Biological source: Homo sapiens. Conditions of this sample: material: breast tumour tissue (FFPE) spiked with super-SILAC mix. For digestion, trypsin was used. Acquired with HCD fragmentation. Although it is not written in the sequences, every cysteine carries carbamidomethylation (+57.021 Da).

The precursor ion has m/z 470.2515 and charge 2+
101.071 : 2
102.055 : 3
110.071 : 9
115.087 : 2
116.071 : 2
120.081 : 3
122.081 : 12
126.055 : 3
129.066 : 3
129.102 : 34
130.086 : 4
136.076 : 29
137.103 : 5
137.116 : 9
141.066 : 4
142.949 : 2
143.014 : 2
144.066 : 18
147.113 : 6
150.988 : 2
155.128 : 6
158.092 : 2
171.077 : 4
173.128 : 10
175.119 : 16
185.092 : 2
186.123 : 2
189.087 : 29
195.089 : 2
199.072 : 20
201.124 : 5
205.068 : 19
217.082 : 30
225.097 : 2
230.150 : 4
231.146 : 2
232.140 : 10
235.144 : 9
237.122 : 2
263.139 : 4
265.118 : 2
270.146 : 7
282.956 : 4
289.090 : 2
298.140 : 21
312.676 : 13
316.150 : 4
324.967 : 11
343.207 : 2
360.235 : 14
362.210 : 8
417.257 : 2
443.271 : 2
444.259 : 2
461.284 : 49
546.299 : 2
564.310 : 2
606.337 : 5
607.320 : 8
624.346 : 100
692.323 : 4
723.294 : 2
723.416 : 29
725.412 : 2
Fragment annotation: 624.346 [y5]; 461.284 [y4]; 217.082 [b2]; 189.087 [a2]; 723.416 [y6]; 136.076 [imm. Y]; 298.140 [b3-H2O]; 199.072 [b2-H2O]; 175.119 [y1]; 360.235 [y3]; 312.676 [y5(2+)]; 173.128 [internal-TV-CO]; 232.140 [y2]; 235.144 [internal-VY-CO]; 607.320 [y5-NH3]; 362.210 [y6(2+)]; 606.337 [y5-H2O]; 201.124 [internal-TV]; 230.150 [internal-TK]; 263.139 [internal-VY]; 316.150 [b3]; 237.122 [internal-YT-CO]; 443.271 [y4-H2O]; 231.146 [y4(2+)]; 343.207 [y3-NH3]; 444.259 [y4-NH3]; 265.118 [internal-YT]; 158.092 [y1-NH3]; 186.123 [internal-KG]
Sequence: DTVYTKGR
Estimated confidence: near certain, 99%
Modifications: none
Precursor error: +6.7 ppm
Explained intensity: 69%
Source protein: Beta-casein (CSN2, P05814)
Protein positions: 106-113
Organism: Homo sapiens
Order not fixed by the main ion series: D1-T2